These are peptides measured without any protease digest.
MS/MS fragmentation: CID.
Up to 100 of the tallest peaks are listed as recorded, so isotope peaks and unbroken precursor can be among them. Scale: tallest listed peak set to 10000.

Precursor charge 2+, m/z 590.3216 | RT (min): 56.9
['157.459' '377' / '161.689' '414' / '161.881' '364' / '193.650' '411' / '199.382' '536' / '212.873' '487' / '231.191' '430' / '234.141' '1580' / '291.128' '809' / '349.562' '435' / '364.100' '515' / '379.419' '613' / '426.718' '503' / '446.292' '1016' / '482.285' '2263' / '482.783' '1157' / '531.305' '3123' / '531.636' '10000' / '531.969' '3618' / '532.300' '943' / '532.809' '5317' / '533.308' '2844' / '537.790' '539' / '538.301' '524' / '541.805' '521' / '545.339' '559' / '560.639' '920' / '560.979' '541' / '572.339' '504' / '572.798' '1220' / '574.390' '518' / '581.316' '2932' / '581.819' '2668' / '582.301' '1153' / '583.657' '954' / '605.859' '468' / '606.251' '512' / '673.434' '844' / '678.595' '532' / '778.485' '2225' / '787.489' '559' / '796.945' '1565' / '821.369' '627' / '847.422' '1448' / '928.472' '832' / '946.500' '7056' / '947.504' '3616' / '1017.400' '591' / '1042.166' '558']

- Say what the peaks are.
  y(2)+ +KS = 234.14, y(4)+ +LV = 446.29, y(5)+ +K = 574.39, y(7)+ +GF = 778.49, y(9)++ +GQ = 482.29, y(10)++ +T = 532.81, b(6)+ = 606.25, b(8)+ +KL = 847.42, b(9)+ +V = 946.50, b(10)++ +K = 537.79, b(9)-H2O+ = 928.47, prec-H2O++ = 581.32, y(9)++ isotope = 482.78, y(10)++ isotope = 533.31, prec-H2O++ isotope = 581.82, b(9)+ isotope = 947.50

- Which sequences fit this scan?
  DTGQGFKLVKS
ID confidence: 0.99

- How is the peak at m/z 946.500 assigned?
  m/z 946.500 is identified as b(9)+, representing the first 9 residues (DTGQGFKLV), charge 1+.

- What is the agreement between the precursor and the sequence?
  Against the calculated m/z of 590.3220, the error is -0.8 ppm.